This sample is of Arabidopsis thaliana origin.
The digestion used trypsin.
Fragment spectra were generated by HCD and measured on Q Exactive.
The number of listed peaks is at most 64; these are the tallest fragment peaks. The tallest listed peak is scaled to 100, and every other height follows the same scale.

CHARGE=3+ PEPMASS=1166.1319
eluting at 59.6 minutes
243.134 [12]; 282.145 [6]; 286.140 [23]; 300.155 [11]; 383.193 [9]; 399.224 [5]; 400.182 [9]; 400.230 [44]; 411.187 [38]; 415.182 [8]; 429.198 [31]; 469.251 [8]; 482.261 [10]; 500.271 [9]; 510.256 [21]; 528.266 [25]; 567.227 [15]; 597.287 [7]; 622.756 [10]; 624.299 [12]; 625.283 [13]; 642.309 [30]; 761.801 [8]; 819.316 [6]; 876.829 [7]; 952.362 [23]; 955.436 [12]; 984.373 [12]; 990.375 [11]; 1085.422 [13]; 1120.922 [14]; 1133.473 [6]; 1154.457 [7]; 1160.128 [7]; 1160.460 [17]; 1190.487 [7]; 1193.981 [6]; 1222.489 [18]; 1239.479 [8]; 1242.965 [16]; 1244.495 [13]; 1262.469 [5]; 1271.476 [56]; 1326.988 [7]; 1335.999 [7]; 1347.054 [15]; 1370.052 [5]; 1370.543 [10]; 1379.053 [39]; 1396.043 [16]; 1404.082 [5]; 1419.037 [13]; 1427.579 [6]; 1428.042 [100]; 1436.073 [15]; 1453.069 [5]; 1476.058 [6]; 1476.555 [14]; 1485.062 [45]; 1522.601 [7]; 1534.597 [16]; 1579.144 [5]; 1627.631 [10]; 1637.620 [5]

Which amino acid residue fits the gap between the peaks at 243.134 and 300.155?
They sit 57.021 apart, and that matches glycine (G) (residue mass 57.021).

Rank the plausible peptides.
EIGEVNPSEGPM(ox)GSESQDDYDNYERDS(ph)PQR
Est. probability: 0.99
Next best: none in contention

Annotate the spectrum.
1428.042 [y24 2+] | 1271.476 [y21 2+] | 1485.062 [y25 2+] | 400.230 [y3] | 1379.053 [y24-H3PO4 2+] | 411.187 [b4-H2O] | 429.198 [b4] | 642.309 [b6] | 528.266 [b5] | 286.140 [int(GEV)] | 510.256 [b5-H2O] | 1222.489 [y21-H3PO4 2+] | 1160.460 [precursor-NH3 3+] | 1242.965 [y20 2+] | 1396.043 [y24-CH4SO 2+] | 1534.597 [y26 2+] | 567.227 [y4] | 1436.073 [y25-H3PO4 2+] | 1476.555 [y25-NH3 2+] | 1120.922 [y18 2+] | 1085.422 [y28 3+] | 1419.037 [y24-H2O 2+] | 625.283 [b6-NH3] | 1244.495 [y9] | 624.299 [b6-H2O] | 984.373 [y15 2+] | 955.436 [b9] | 243.134 [b2] | 300.155 [b3] | 622.756 [y9 2+] | 1627.631 [y28 2+] | 500.271 [a5] | 400.182 [int(GEVN)] | 469.251 [y4-H3PO4] | 1239.479 [y21-CH4SO 2+] | 761.801 [y11 2+] | 1335.999 [y22 2+] | 876.829 [y13 2+] | 1522.601 [y11] | 1160.128 [precursor-H2O 3+] | 1326.988 [y22-H2O 2+] | 1476.058 [y25-H2O 2+] | 1133.473 [precursor-H3PO4 3+] | 819.316 [y12 2+] | 1193.981 [y20-H3PO4 2+] | 282.145 [b3-H2O] | 1262.469 [y21-H2O 2+] | 399.224 [int(IGEV)] | 1637.620 [y12] | 1453.069 [y25-CH4SO 2+]